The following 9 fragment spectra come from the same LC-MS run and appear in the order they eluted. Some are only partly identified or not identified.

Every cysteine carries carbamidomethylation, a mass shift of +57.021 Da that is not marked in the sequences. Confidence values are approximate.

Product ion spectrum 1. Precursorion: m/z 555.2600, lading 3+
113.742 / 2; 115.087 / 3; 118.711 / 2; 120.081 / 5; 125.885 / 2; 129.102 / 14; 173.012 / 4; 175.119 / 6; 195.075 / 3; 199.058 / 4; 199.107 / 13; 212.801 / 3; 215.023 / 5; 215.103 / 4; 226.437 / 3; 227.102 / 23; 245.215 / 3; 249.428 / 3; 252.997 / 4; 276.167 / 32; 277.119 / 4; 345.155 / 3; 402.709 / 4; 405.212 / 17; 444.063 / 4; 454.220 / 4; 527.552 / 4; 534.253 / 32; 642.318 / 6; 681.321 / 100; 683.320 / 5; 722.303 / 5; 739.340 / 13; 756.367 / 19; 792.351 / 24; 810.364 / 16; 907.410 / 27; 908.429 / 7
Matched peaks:
immonium F 120.081
y1 175.119
int PE-CO 199.107
b2 215.103
int PE 227.102
y2 276.167
int EF 277.119
y3 405.212
y7^2 454.220
y4 534.253
b7 642.318
y5 681.321
b8-NH3 739.340
b8 756.367
y6-H2O 792.351
y6 810.364
y7 907.410
Candidates, best first:
1. VDKGAGNNPEFEETR isolated at M+1 [90%]

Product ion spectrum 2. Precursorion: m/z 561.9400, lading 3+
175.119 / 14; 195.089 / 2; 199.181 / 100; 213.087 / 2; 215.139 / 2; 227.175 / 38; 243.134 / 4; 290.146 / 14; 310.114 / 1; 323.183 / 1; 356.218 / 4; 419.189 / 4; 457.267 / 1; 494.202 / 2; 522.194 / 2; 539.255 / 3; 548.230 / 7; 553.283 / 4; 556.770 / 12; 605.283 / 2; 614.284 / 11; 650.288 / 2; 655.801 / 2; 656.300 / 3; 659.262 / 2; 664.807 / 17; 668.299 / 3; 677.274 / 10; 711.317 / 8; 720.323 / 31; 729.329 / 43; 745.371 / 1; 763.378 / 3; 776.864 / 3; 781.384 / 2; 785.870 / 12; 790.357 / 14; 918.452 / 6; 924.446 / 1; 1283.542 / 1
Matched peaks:
y1 175.119
int GH 195.089
a2 199.181
int IE-CO 215.139
b2 227.175
int IE 243.134
y2 290.146
int N[Deamidated]GH 310.114
int GHK 323.183
b3 356.218
y3 419.189
b4 457.267
y4 548.230
y9^2 556.770
y10-H2O^2 605.283
y10^2 614.284
y11-H2O^2 655.801
y11-NH3^2 656.300
y5-H2O 659.262
y11^2 664.807
y5 677.274
y12-H2O^2 720.323
y12^2 729.329
y13-H2O^2 776.864
y13^2 785.870
y6 790.357
y7 918.452
Candidates, best first:
1. IIETN[Deamidated]GHKIEEEDR [90%]

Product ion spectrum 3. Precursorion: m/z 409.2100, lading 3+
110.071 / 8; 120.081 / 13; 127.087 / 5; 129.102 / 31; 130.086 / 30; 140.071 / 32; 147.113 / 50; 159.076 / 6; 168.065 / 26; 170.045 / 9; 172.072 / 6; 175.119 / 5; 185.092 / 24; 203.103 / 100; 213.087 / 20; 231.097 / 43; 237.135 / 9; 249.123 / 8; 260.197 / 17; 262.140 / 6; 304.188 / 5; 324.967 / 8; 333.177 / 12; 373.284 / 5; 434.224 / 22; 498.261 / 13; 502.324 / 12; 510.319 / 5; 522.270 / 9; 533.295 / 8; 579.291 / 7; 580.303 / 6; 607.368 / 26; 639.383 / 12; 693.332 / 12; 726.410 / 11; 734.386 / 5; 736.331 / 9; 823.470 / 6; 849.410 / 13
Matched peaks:
immonium H 110.071
y1-H2O 129.102
y1-NH3 130.086
y1 147.113
int PS 185.092
a2 203.103
b2-H2O 213.087
b2 231.097
y2 260.197
y3 373.284
y9^2 498.261
y4 502.324
y5 639.383
y6 726.410
y7 823.470
Candidates, best first:
1. TEN[Deamidated]GPSHELLK [80%]
2. TENGPSHELLK isolated at M+1 [5%]
Probable co-eluting peptide: HVGDLGNVTADK/3 at m/z 409.21, with b2 237.135, y2 262.140, y3 333.177, y4 434.224, b5 522.270, y5 533.295, b6 579.291, b7 693.332

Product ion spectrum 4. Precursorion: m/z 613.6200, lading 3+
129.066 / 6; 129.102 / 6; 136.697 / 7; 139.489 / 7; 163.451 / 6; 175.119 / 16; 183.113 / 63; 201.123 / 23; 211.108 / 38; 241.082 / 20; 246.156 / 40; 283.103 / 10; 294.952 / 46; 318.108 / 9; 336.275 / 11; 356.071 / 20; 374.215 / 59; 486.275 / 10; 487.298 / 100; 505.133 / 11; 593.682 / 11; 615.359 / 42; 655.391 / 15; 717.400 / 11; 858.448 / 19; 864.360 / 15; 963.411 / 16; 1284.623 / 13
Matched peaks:
y1 175.119
a2 201.123
b2-H2O 211.108
y2 246.156
y3 374.215
y4 487.298
y5 615.359
y7 858.448
b8-H2O 963.411
Candidates, best first:
1. EVEEQ[Deamidated]HEVNEQLQAR [90%]

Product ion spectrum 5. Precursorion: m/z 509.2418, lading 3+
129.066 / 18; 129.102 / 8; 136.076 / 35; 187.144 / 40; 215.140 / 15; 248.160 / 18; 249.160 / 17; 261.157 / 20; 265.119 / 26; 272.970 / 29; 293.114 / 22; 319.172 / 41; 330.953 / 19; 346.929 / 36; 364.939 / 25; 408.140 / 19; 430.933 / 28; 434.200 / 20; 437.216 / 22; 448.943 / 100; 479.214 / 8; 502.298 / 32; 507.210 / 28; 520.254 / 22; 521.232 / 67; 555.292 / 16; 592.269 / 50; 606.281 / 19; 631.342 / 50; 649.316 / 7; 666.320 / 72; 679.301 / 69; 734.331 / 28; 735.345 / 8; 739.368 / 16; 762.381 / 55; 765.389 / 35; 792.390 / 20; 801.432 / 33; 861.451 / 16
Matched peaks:
immonium Y 136.076
a2 265.119
b2 293.114
y3 319.172
b3 408.140
y4 434.200
a4 479.214
b4 507.210
y5 521.232
y6 592.269
b5 606.281
y7 679.301
b6 734.331
y8 792.390
Candidates, best first:
1. YEDVVQLSASDSGR [99%]
Probable co-eluting peptide: HGLETQVMELQNK/3 at m/z 509.59, with y2 261.157, b4 437.216, y4 502.298, y5 631.342, b6 666.320, y6 762.381, b7 765.389, y7 861.451

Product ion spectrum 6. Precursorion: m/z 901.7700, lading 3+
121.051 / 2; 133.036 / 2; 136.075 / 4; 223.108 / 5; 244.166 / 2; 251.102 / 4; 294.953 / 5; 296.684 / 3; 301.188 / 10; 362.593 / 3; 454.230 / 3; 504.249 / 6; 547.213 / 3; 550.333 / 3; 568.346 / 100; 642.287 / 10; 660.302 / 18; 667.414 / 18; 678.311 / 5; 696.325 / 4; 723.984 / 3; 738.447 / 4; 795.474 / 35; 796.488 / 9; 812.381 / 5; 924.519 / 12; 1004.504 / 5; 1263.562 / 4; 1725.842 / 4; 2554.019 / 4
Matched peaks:
immonium Y 136.075
a2 223.108
y2 244.166
b2 251.102
y3 301.188
int PAGLD 454.230
y6 568.346
y7 667.414
b7-H2O 678.311
b7 696.325
y8 738.447
y9 795.474
y10 924.519
y22^2 1004.504
Candidates, best first:
1. SYLSSSAPSSSPAGLDGSQQ[Deamidated]GAVPGLGPK [85%]

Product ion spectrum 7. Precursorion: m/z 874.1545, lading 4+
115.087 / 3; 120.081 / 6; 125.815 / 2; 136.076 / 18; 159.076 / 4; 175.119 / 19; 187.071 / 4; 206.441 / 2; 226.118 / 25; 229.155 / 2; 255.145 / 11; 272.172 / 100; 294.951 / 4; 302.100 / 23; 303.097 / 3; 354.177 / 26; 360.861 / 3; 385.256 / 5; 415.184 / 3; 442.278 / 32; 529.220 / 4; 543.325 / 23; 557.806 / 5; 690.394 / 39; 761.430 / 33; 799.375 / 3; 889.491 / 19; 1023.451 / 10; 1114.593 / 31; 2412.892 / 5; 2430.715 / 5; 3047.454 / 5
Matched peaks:
immonium F 120.081
immonium Y 136.076
a2 159.076
y1 175.119
b2 187.071
int PQ 226.118
y2-NH3 255.145
y2 272.172
b3 302.100
int PQQ 354.177
y3 385.256
b4 415.184
y4 442.278
b5 529.220
y5 543.325
y10^2 557.806
y6 690.394
y7 761.430
y8 889.491
b9 1023.451
y10 1114.593
Candidates, best first:
1. DADLNSM[Oxidation]FLPHENGLSSAEGDYPQQAFTGIPR [90%]

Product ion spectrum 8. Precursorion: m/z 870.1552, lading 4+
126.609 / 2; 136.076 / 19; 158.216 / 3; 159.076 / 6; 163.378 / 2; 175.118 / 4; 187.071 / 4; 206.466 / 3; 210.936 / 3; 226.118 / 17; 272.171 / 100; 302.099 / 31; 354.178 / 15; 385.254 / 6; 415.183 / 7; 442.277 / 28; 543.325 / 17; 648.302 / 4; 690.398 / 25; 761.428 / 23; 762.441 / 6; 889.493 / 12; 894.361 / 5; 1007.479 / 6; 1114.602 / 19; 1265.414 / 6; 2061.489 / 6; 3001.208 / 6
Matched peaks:
immonium Y 136.076
a2 159.076
y1 175.118
b2 187.071
int PQ 226.118
y2 272.171
b3 302.099
int PQQ 354.178
y3 385.254
b4 415.183
y4 442.277
y5 543.325
y6 690.398
y7 761.428
y8 889.493
b8 894.361
y10 1114.602
Candidates, best first:
1. DADLNSMFLPHENGLSSAEGDYPQQAFTGIPR [90%]

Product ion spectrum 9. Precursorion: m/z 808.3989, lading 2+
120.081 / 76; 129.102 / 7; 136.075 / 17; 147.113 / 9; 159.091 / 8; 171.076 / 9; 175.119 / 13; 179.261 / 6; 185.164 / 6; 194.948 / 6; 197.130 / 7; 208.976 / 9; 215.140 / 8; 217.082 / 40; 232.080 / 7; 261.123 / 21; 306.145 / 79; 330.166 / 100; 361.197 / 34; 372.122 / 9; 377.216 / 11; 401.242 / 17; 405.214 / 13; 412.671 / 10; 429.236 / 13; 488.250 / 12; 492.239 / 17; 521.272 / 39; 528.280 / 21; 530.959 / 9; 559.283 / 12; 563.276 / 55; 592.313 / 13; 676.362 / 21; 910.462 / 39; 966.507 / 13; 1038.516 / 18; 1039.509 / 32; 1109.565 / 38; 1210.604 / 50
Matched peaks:
immonium F 120.081
immonium W 159.091
y1 175.119
b3 306.145
y2 361.197
a4 377.216
b4 405.214
b5-H2O 488.250
y3 492.239
b6-H2O 559.283
y4 563.276
y5 676.362
y7 910.462
y8 1038.516
y9 1109.565
y10 1210.604
Candidates, best first:
1. TGFVTAQSFIAMWR isolated at M+1 [90%]

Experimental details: The biological source of the sample is Homo sapiens. Proteolytic enzyme: trypsin. Peptide fragmentation: HCD.